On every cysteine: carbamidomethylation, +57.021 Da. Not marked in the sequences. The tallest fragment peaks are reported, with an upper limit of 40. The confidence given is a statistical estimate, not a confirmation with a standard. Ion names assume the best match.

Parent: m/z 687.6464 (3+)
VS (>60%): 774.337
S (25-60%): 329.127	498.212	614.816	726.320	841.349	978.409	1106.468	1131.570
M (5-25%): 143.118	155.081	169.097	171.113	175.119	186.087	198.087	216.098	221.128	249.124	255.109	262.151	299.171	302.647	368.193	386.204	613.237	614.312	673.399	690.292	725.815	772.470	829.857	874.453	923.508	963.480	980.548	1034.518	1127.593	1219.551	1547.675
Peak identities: 143.118 = a2; 169.097 = int(PA); 171.113 = b2; 175.119 = y1; 186.087 = int(GQ); 198.087 = int(QS-H2O); 216.098 = int(QS); 299.171 = b3; 329.127 = int(PAC); 368.193 = b4-H2O; 386.204 = b4; 498.212 = y3; 613.237 = y4; 690.292 = y10²⁺; 725.815 = y11²⁺; 726.320 = y5; 774.337 = y12²⁺; 829.857 = y13-NH3²⁺; 841.349 = y6; 978.409 = y7; 1106.468 = y8; 1219.551 = y9; 1547.675 = y12
Peptide: LGQSQPACLQHDLDCYR, 99%
Elemental formula: C85H133N27O29S2
Monoisotopic mass: 2059.9204 Da
Precursor error: -1.5 ppm
Explained intensity: 66%
Bond coverage: 14 of 16

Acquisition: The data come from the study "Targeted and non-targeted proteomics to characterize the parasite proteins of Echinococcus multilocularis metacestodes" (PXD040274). Organism of origin: Echinococcus multilocularis. Experimental condition: material: metacestode vesicle tissue; method: nanoLC C18, Q Exactive, data-dependent label-free. Protein digestion was performed with trypsin. Fragment ions were generated by HCD.